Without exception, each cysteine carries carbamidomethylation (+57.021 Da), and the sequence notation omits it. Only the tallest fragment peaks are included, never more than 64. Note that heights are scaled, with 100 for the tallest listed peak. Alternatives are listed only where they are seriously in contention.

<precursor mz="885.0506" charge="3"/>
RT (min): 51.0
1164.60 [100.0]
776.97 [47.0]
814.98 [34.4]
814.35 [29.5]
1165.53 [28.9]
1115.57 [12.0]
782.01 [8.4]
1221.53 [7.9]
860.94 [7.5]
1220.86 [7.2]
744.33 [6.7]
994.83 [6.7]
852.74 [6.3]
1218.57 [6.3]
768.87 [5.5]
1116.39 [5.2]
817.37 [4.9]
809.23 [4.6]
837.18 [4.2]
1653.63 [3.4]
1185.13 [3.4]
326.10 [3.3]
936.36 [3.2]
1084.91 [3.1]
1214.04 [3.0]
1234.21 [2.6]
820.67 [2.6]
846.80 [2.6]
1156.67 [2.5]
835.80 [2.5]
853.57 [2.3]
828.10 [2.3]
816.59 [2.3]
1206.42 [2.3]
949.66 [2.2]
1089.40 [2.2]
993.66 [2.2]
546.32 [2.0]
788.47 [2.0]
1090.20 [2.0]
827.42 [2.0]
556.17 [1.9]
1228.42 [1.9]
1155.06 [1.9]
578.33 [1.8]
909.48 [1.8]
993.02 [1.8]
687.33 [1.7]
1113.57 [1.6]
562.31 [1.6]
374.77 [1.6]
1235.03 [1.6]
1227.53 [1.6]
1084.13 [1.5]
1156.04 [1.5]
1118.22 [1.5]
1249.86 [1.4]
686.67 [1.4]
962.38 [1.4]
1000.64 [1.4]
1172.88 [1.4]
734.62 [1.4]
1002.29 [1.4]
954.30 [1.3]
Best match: LVLPMDDSEPALNS[Phospho]LDDTRHS[Phospho]PA
Probability correct: 70%
Runners-up: LVLPMDDSEPALNS[Phospho]LDDT[Phospho]RHSPA, probability 10%; LVLPMDDSEPALNSLDDT[Phospho]RHS[Phospho]PA, probability 5%
Localization is not certain.
Taxon: Mus musculus
Annotation for the leading candidate:
y14: 1653.63
y20++: 1164.60
y20+++: 776.97
y21++: 1220.86
y21+++: 814.35
b14++: 782.01
y9-H3PO4: 993.66
y20-H3PO4++: 1115.57
b16-H3PO4++: 846.80
b21-H3PO4++: 1185.13

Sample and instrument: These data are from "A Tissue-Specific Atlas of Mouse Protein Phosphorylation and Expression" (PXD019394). The sample derives from Mus musculus. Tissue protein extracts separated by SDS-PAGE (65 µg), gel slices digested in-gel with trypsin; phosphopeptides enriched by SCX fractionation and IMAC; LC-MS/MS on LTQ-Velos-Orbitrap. Sample conditions: run type: fraction series; material: testis; extract: phosphopeptides, SCX-IMAC enrichment; fraction: 4. Peptides were generated by digestion with trypsin. The spectra were recorded with CID fragmentation. Fragments were measured at unit resolution, so match them within 0.5 m/z.